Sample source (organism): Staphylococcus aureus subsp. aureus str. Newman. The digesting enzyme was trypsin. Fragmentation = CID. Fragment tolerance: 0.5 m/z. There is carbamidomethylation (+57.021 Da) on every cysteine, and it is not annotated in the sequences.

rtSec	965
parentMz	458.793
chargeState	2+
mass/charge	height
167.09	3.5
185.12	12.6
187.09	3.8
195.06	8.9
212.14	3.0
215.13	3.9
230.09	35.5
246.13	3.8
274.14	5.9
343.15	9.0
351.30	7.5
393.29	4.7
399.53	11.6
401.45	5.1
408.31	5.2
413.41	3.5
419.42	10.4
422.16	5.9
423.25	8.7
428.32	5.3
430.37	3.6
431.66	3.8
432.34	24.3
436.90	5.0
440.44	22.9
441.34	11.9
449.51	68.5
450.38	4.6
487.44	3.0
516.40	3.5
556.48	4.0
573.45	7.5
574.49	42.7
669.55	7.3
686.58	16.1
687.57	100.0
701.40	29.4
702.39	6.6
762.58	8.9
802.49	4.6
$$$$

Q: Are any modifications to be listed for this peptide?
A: Yes, the peptide carries a heavy SILAC label on K5 and a heavy SILAC label on K8.

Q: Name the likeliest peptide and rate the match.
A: TQISK[+8.0142]PVK[+8.0142]
Chance of being right: 99%

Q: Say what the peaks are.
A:
212.14: b2-18
230.09: b2
343.15: b3
351.30: y3
399.53: y7-18^2
408.31: y7^2
413.41: b4-17
430.37: b4
449.51: p-18^2
487.44: y4
556.48: y5-18
574.49: y5
669.55: y6-18
687.57: y6
762.58: b7

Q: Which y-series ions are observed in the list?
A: y3, y4, y5, y6 and y7.

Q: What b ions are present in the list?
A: b2, b3, b4 and b7.